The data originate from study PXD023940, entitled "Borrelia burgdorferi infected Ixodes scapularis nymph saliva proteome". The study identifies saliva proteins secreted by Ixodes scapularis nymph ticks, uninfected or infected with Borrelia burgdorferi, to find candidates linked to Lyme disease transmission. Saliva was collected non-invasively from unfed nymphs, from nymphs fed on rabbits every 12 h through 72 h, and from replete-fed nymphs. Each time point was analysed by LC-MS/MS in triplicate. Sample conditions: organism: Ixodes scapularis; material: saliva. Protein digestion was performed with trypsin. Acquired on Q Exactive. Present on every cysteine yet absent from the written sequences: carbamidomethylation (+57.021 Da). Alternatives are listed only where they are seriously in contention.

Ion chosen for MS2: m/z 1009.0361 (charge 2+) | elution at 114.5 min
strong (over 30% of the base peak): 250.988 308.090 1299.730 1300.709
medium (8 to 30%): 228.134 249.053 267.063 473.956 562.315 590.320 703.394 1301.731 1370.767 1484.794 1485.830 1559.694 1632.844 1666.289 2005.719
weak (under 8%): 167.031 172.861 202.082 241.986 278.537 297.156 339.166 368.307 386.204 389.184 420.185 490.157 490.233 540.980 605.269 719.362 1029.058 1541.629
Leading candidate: INSAFNAPSVEAIIENLSK
Probability correct: 90%
Could also be: none
Formula: C89H145N23O30 | Error: +2.4 ppm | Matched intensity: 28% | Bonds covered: 7 of 18 | Source protein: 3-hydroxyisobutyryl-CoA hydrolase, mitochondrial (IscW_ISCW010016, B7Q288) | Residues: 267-285 | Taxon: Ixodes scapularis | Order taken from the database: I1-N2, S3-A4, P8-I13, E15-K19
What each peak is: 228.134: b2 | 297.156: b3-18 | 386.204: b4 | 420.185: internal-NSAF | 590.320: y5 | 703.394: y6 | 1299.730: y12 | 1370.767: y13 | 1484.794: y14